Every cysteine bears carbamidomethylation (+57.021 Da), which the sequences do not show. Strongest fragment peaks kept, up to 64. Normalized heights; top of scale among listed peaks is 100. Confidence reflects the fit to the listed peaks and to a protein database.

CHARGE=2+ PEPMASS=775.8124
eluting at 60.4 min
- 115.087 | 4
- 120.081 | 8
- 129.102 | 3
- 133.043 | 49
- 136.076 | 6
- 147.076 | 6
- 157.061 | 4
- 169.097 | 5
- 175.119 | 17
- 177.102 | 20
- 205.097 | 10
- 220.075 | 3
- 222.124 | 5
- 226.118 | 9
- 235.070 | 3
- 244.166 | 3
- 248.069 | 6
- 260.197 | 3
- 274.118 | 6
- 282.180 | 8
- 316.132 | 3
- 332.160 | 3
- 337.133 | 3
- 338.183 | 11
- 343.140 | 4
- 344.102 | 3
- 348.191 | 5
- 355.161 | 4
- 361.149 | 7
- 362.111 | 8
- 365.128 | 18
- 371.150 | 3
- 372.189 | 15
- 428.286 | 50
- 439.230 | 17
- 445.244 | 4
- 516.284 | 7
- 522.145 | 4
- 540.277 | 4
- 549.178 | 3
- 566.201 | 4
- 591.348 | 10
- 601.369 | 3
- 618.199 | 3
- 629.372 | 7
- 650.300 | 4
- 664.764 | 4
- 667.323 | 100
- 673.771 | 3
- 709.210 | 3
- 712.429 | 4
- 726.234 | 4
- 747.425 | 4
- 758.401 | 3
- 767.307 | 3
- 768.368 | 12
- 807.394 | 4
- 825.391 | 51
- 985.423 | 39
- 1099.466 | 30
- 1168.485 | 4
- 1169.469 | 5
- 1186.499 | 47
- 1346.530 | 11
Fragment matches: 175.119 = y1+, 338.183 = y2+, 439.230 = y3+, 667.323 = y5+, 768.368 = y6+, 825.391 = y7+, 985.423 = y8+, 1099.466 = y9+, 1186.499 = y10+, 1346.530 = y11+, 673.771 = y11++, 205.097 = b2+, 365.128 = b3+, 566.201 = b5+, 726.234 = b6+, 650.300 = y5-NH3+, 1168.485 = y10-H2O+, 1169.469 = y10-NH3+, 664.764 = y11-H2O++, 549.178 = b5-NH3+, 709.210 = b6-NH3+, 177.102 = a2+, 337.133 = a3+, 767.307 = p-NH3++, 220.075 = internal CS-CO, 248.069 = internal CS, 344.102 = internal CSN-H2O, 362.111 = internal CSN, 522.145 = internal CSNC, 120.081 = F immonium, 133.043 = C(cam) immonium, 136.076 = Y immonium
Peptide call: GFCSNCGTPMTYR
Estimated probability: 99%
Modified residues: only the fixed ones | Monoisotopic mass: 1549.6112 Da | Mass error: -0.6 ppm | Bonds covered: 10 of 12 | Residues the ladder does not order: G1-F2, P9-M10

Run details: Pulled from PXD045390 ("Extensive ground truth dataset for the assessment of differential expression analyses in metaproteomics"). Enzyme used for proteolysis: trypsin. MS/MS on Orbitrap Exploris 480, fragmentation by HCD.